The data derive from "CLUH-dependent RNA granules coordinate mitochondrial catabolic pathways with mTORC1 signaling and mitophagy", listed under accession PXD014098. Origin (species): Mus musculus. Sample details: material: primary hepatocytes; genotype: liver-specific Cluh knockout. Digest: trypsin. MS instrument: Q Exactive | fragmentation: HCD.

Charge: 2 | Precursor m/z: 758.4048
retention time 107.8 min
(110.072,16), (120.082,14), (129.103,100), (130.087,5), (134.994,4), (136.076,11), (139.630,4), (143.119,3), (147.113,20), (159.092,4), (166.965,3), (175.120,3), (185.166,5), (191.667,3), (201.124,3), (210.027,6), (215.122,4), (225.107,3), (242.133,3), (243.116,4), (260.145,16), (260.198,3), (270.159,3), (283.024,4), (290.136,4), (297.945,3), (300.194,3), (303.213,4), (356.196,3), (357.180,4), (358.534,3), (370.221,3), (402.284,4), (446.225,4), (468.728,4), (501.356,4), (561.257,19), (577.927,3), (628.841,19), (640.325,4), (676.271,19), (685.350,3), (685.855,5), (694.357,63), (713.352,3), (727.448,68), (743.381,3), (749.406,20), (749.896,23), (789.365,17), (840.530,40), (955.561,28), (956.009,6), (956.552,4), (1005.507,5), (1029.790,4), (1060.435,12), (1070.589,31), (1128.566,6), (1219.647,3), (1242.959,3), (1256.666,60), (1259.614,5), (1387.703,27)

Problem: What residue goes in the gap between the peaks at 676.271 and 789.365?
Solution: It works out to 113.094, which fits leucine or isoleucine (L/I) (residue mass 113.084).

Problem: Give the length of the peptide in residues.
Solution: Length: 12 residues.

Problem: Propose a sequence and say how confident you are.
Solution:
* KMWDDLPEVVRK, high, 99%

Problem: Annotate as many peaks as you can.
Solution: {"129.103": "y1-H2O", "130.087": "y1-NH3", "147.113": "y1", "159.092": "imm(W)", "242.133": "b2-H2O", "243.116": "b2-NH3", "260.145": "b2", "303.213": "y2", "402.284": "y3", "446.225": "b3", "501.356": "y4", "561.257": "b4", "628.841": "y10^2", "676.271": "b5", "685.350": "b11^2", "685.855": "y11-NH3^2", "694.357": "y11^2", "727.448": "y6", "749.406": "precursor-H2O^2", "749.896": "precursor-NH3^2", "789.365": "b6", "840.530": "y7", "955.561": "y8", "1070.589": "y9", "1256.666": "y10", "1387.703": "y11"}

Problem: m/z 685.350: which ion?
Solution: The ion b11^2 gives the peak at m/z 685.350; it corresponds to the first 11 residues (KMWDDLPEVVR), charge 2+.

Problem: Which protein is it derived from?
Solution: D-beta-hydroxybutyrate dehydrogenase, mitochondrial (Bdh1, Q80XN0), residues 259 to 270.